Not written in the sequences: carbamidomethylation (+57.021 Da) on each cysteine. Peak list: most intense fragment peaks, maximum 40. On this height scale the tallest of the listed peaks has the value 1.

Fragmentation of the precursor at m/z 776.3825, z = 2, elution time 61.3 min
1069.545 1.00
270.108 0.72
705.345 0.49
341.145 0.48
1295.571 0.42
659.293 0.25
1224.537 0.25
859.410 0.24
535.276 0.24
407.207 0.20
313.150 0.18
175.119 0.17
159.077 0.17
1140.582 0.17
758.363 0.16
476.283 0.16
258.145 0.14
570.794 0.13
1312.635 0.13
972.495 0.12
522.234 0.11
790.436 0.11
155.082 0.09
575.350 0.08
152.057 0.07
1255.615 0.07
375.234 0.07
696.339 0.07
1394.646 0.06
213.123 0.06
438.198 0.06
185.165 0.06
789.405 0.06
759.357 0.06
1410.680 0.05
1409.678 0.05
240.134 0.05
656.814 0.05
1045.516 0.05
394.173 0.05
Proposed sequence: AAPGDAPLTVHDMTR (prob. 99%)
Modified residues: none | Chemical formula: C65H106N20O22S | Monoisotopic mass: 1550.7511 Da | Matched intensity: 72% | Bonds covered: 12 of 14 | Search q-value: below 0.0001 | From protein: ABC transporter (SPO0561, V5UZC4) | Protein positions: 351-365 | Taxon: Ruegeria pomeroyi
Ions assigned: [(155.082, "int(PG)"), (175.119, "y1"), (240.134, "b3"), (270.108, "int(PGD)"), (341.145, "int(APGD)"), (394.173, "b5-H2O"), (407.207, "y3"), (438.198, "int(PGDAP)"), (522.234, "y4"), (535.276, "y9^2"), (570.794, "y10^2"), (656.814, "y12^2"), (659.293, "y5"), (696.339, "y13-H2O^2"), (705.345, "y13^2"), (758.363, "y6"), (859.410, "y7"), (972.495, "y8"), (1069.545, "y9"), (1140.582, "y10"), (1255.615, "y11"), (1312.635, "y12"), (1409.678, "y13"), (1410.680, "y13 iso1")]

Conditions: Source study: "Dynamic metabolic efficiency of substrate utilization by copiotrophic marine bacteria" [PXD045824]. Species listed for the study: Alteromonas macleodii and Ruegeria pomeroyi DSS-3. Sample conditions: strain: DSS-3; material: cells; medium: glucose + acetate. Proteins were proteolysed with trypsin. Tandem mass spectra were obtained on Orbitrap Fusion.